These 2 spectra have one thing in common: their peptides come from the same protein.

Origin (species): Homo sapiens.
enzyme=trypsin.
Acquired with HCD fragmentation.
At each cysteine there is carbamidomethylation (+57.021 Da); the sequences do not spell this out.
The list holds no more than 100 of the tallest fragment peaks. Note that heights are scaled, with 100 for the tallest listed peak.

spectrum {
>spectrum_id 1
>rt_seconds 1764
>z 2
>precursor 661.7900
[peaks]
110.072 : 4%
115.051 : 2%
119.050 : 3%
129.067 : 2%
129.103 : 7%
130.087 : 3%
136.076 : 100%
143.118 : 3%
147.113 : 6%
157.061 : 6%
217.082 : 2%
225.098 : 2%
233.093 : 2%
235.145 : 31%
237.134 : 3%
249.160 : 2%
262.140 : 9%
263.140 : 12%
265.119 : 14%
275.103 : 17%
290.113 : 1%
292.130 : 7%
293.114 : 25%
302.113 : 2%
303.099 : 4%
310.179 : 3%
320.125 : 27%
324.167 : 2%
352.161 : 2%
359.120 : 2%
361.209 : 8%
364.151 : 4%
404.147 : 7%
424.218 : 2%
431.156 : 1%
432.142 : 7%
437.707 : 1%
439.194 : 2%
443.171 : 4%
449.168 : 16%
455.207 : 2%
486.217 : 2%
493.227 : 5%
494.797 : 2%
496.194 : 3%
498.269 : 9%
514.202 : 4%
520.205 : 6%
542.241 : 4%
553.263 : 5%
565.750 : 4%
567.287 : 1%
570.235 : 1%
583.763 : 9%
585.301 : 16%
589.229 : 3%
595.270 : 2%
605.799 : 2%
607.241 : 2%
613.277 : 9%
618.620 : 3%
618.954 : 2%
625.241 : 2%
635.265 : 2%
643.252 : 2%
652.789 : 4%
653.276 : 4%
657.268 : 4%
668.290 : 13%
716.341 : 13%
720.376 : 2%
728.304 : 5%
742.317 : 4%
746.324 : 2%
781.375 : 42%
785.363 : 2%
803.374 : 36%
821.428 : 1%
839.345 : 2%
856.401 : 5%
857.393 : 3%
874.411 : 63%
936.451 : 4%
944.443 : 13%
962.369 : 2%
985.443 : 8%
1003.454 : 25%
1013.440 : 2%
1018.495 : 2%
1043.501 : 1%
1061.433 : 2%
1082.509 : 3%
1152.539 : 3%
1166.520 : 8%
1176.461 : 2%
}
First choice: (ac)-NYEASMSHVDK
ID confidence: very strong, 99%
Peak identities: 147.113 y1; 262.140 y2; 361.209 y3; 498.269 y4; 585.301 y5; 716.341 y6; 803.374 y7; 874.411 y8; 437.707 y8^2; 1003.454 y9; 1166.520 y10; 583.763 y10^2; 157.061 b1; 320.125 b2; 449.168 b3; 520.205 b4; 607.241 b5; 962.369 b8; 1061.433 b9; 1176.461 b10; 129.103 y1-H2O; 130.087 y1-NH3; 567.287 y5-H2O; 785.363 y7-H2O; 856.401 y8-H2O; 985.443 y9-H2O; 493.227 y9-H2O^2; 302.113 b2-H2O; 303.099 b2-NH3; 431.156 b3-H2O; 432.142 b3-NH3; 589.229 b5-H2O; 129.067 a1; 292.130 a2; 652.789 p-H2O^2; 653.276 p-NH3^2; 225.098 internal-SH; 237.134 internal-HV; 265.119 internal-YE-CO; 275.103 internal-YE-H2O; 293.114 internal-YE; 324.167 internal-SHV; 352.161 internal-HVD; 364.151 internal-YEA; 439.194 internal-SHVD; 443.171 internal-SMSH; 455.207 internal-MSHV; 110.072 imm(H); 136.076 imm(Y)

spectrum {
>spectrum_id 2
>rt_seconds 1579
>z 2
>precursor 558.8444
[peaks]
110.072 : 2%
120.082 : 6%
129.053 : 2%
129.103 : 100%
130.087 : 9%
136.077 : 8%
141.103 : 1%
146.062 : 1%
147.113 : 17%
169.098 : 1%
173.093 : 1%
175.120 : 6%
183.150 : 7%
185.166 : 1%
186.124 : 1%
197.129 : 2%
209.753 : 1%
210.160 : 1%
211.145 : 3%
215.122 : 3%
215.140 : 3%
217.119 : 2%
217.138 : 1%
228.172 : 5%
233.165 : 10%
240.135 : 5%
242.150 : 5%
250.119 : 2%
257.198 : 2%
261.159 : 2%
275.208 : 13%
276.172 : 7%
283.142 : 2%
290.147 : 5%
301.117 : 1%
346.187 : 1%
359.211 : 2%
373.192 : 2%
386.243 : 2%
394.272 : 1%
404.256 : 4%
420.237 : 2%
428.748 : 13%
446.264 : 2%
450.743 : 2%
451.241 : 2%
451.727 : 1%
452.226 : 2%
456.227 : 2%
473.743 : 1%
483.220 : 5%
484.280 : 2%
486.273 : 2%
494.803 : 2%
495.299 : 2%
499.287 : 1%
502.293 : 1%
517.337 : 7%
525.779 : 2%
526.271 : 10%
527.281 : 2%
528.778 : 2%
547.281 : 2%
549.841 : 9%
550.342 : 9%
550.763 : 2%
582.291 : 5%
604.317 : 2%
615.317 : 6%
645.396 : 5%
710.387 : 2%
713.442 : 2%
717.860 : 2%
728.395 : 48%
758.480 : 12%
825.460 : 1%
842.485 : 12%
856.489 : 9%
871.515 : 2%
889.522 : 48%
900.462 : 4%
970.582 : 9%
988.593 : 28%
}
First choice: KVMLQLEKK
ID confidence: very strong, 99%
Peak identities: 147.113 y1; 275.208 y2; 404.256 y3; 517.337 y4; 645.396 y5; 758.480 y6; 889.522 y7; 988.593 y8; 494.803 y8^2; 228.172 b2; 359.211 b3; 713.442 b6; 842.485 b7; 970.582 b8; 129.103 y1-H2O; 130.087 y1-NH3; 257.198 y2-H2O; 386.243 y3-H2O; 871.515 y7-H2O; 210.160 b2-H2O; 211.145 b2-NH3; 825.460 b7-NH3; 549.841 p-H2O^2; 373.192 internal-MLQ; 484.280 internal-LQLE; 499.287 internal-QLEK; 550.342 p-H2O^2 iso1

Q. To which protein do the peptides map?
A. Inositol polyphosphate-5-phosphatase A (INPP5A, Q14642).

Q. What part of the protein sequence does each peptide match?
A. NYEASMSHVDK (60-70), KVMLQLEKK (276-284).

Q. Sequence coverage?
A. The covered part amounts to 20 of 412 residues (5%).